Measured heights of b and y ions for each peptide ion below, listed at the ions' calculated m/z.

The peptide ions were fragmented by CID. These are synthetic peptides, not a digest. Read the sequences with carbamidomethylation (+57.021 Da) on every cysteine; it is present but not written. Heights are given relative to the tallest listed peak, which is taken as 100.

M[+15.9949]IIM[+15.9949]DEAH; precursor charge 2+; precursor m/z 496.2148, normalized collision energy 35
731.303=100 [y6]
618.219=40 [y5]
374.211=31 [b3]
261.127=30 [b2]
471.183=18 [y4]
422.697=12 [y7++]
227.114=10 [y2]
765.316=8 [b6]
366.155=7 [y6++]
836.353=7 [b7]
844.387=7 [y7]
156.077=6 [y1]
356.156=5 [y3]
521.246=4 [b4]
636.273=3 [b5]

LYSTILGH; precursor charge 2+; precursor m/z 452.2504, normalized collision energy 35
627.346=100 [y6]
277.155=43 [b2]
326.182=10 [y3]
439.266=8 [y4]
156.077=7 [y1]
364.187=7 [b3]
540.314=7 [y5]
213.098=5 [y2]
578.318=5 [b5]
395.708=3 [y7++]
748.424=3 [b7]
790.409=3 [y7]
465.234=2 [b4]
691.403=2 [b6]

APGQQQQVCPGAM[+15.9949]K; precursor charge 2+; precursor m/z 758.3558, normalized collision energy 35
519.260=100 [y5]
679.290=85 [y6]
997.452=75 [b9]
722.837=66 [y13++]
837.421=48 [b8]
778.359=22 [y7]
906.417=22 [y8]
1034.476=19 [y9]
1222.563=14 [b12]
1162.534=13 [y10]
738.353=12 [b7]
610.294=11 [b6]
674.311=10 [y12++]
294.148=8 [y2]
422.207=8 [y4]
1347.614=8 [y12]
1369.599=8 [b13]
354.177=7 [b4]
482.236=6 [b5]
1151.526=6 [b11]
365.185=4 [y3]
226.119=3 [b3]
1094.505=3 [b10]
453.712=2 [y8++]
581.771=2 [y10++]
645.800=2 [y11++]
389.683=1 [y7++]
1290.593=1 [y11]

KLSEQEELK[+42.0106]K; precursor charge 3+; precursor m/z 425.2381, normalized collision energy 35
559.345=100 [y4]
358.185=89 [b6++]
430.302=61 [y3]
293.663=53 [b5++]
688.388=48 [y5]
564.301=46 [b9++]
458.261=40 [b4]
586.320=37 [b5]
317.218=34 [y2]
408.727=33 [y6++]
242.186=29 [b2]
344.697=27 [y5++]
715.362=25 [b6]
516.764=22 [y8++]
147.113=21 [y1]
479.248=18 [b8++]
280.176=14 [y4++]
329.218=14 [b3]
573.306=11 [y9++]
215.655=6 [y3++]
473.248=5 [y7++]
844.405=5 [b7]
229.634=3 [b4++]
159.113=1 [y2++]
957.489=1 [b8]

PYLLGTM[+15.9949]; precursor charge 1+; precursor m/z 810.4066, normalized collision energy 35
374.207=100 [b3]
487.292=78 [b4]
645.361=74 [b6]
437.206=62 [y4]
550.291=53 [y5]
544.313=36 [b5]
261.123=28 [b2]
324.122=10 [y3]
267.101=7 [y2]
713.354=5 [y6]

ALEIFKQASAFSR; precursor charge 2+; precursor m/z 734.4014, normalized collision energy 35
766.384=100 [y7]
1041.548=79 [y9]
894.479=68 [y8]
638.326=55 [y6]
577.819=43 [y10++]
567.289=35 [y5]
642.341=33 [y11++]
314.171=26 [b3]
698.883=22 [y12++]
521.277=18 [y9++]
427.255=15 [b4]
603.830=14 [b11++]
830.477=14 [b7]
480.257=13 [y4]
574.324=13 [b5]
1154.632=13 [y10]
647.346=12 [b12++]
447.743=11 [y8++]
702.419=11 [b6]
901.514=11 [b8]
409.219=9 [y3]
415.742=7 [b7++]
988.546=7 [b9]
1283.674=6 [y11]
1206.652=5 [b11]
262.151=4 [y2]
530.295=4 [b10++]
1059.583=4 [b10]
383.696=3 [y7++]
1293.684=2 [b12]

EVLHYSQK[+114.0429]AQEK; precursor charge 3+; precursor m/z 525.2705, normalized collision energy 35
475.251=100 [y4]
714.349=78 [b11++]
673.347=68 [y10++]
466.743=59 [y7++]
616.805=59 [y9++]
717.389=49 [y5]
548.275=40 [y8++]
359.198=30 [y5++]
722.881=20 [y11++]
404.214=19 [y3]
550.280=17 [b8++]
342.202=15 [b3]
649.828=15 [b10++]
479.261=14 [b4]
642.325=13 [b5]
276.155=12 [y2]
423.227=12 [y6++]
585.799=10 [b9++]
729.357=10 [b6]
857.415=8 [b7]
240.134=6 [b4++]
229.118=5 [b2]
365.182=5 [b6++]
845.448=5 [y6]
238.129=4 [y4++]
429.211=3 [b7++]
321.666=2 [b5++]
932.480=1 [y7]